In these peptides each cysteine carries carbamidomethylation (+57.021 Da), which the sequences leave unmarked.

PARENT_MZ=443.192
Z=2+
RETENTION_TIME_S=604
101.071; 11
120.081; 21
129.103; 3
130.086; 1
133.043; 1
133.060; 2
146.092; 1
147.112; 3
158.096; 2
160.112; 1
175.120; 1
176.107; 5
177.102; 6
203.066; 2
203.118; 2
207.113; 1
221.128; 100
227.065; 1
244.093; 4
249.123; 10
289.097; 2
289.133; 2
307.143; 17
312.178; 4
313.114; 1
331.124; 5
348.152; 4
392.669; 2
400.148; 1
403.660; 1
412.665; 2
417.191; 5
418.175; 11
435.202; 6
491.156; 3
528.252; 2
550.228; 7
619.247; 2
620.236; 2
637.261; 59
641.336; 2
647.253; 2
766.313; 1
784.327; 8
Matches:
  TFSDQCK (99%)
Theoretical neutral mass: 884.3698 Da
Explained intensity: 87%
Bond coverage: 6 of 6
Order taken from the database: none
Peak labels: 101.071 -> immonium Q, 120.081 -> immonium F, 129.103 -> y1-H2O, 130.086 -> y1-NH3, 133.043 -> immonium C(cam), 147.112 -> y1, 203.066 -> internal-SD, 221.128 -> a2, 244.093 -> internal-DQ, 249.123 -> b2, 289.097 -> internal-QC, 289.133 -> y2-H2O, 307.143 -> y2, 313.114 -> internal-SDQ-H2O, 331.124 -> internal-SDQ, 392.669 -> y6++, 417.191 -> y3-H2O, 418.175 -> y3-NH3, 435.202 -> y3, 491.156 -> internal-SDQC, 550.228 -> y4, 619.247 -> y5-H2O, 620.236 -> y5-NH3, 637.261 -> y5, 766.313 -> y6-H2O, 784.327 -> y6

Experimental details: The sample derives from Marchantia polymorpha. Recorded for this sample: run type: fraction series; material: thallus with rhizoids; pooled conditions: Tak-1, Tak-2, Mpfer-1, Mpmri-1; extract: strong cation exchange fractionation; fraction: SCX fraction 5. The digestion used trypsin. MS instrument: Q Exactive Plus | fragmentation: HCD.